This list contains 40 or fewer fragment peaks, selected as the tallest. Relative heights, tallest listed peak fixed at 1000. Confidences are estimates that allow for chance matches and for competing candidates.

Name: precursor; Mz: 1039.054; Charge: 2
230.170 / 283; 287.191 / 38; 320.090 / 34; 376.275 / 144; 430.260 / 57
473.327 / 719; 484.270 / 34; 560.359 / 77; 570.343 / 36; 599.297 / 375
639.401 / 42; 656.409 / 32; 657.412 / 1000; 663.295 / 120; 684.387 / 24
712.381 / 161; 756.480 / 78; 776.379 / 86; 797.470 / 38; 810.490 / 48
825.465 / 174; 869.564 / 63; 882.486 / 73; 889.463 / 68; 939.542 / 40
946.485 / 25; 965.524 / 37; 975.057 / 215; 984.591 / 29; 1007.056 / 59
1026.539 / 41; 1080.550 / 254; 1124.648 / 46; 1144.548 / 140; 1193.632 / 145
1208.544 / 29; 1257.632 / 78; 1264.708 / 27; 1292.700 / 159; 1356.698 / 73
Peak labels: 376.275 y1 | 473.327 y2 | 560.359 y3 | 657.412 y4 | 756.480 y5 | 869.564 y6 | 984.591 y7 | 287.191 b1 | 663.295 b4 | 776.379 b5 | 889.463 b6 | 946.485 b7 | 1208.544 b9 | 639.401 y4-H2O | 1124.648 y9-CH4SO | 484.270 b3-CH4SO | 599.297 b4-CH4SO | 712.381 b5-CH4SO | 825.465 b6-CH4SO | 882.486 b7-CH4SO | 1144.548 b9-CH4SO | 1257.632 b10-CH4SO | 1356.698 b11-CH4SO | 1007.056 p-CH4SO 2+ | 320.090 int GM(+15.99)D | 230.170 tag ion
Best match: (+229.16)-GM(+15.99)NDLLGM(+15.99)DLVPSPK(+229.16), 0.99
Molecular formula: C84[13C]8H155N19[15N]2O28S2
Bond coverage: 12 of 14
Protein's organism: Drosophila melanogaster
Order not shown by the fragments: M2-D4

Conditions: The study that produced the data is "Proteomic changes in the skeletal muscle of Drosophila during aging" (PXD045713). Taxonomy: Drosophila melanogaster. Experimental condition: run type: fraction series; strain: w1118; material: thorax (skeletal muscle), male; mixed conditions: age 1 week and 8 weeks; fraction: 1. The protein sample was treated with trypsin for digestion. Run on Orbitrap Fusion, fragmented with HCD.